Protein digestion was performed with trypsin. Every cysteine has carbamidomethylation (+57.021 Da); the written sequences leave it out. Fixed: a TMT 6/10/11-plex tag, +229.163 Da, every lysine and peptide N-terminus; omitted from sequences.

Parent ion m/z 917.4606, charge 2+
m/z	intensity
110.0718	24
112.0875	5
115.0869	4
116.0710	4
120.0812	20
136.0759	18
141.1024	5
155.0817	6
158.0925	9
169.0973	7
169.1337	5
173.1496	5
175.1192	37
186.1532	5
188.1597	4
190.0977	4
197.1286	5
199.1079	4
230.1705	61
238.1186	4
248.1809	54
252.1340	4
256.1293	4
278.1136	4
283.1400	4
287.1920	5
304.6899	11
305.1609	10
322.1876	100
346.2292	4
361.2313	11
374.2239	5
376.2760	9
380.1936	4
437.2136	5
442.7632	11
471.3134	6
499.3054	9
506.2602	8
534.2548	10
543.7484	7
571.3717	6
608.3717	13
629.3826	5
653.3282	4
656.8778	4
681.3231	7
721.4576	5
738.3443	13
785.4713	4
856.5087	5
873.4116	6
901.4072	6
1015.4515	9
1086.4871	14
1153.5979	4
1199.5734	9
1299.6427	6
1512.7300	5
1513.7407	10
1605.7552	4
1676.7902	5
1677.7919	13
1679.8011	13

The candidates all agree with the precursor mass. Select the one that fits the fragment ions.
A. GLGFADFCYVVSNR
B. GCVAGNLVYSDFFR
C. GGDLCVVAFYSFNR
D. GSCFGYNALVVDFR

D (GSCFGYNALVVDFR). The counts of b and y ions that match are 2 for A, 4 for B, 2 for C and 14 for D.

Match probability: 99%
Assigned peaks:
immonium R-NH3: 112.0875
immonium F: 120.0812
immonium Y: 136.0759
y1-NH3: 158.0925
y1: 175.1192
cleaved tag: 230.1705
int. YN: 278.1136
b1: 287.1920
y2-NH3: 305.1609
y2: 322.1876
a2: 346.2292
b2: 374.2239
y3: 437.2136
a3: 506.2602
b3: 534.2548
a4: 653.3282
b4: 681.3231
b5: 738.3443
a6: 873.4116
b6: 901.4072
b7: 1015.4515
b8: 1086.4871
y10: 1153.5979
b9: 1199.5734
b12: 1512.7300
b12 13C: 1513.7407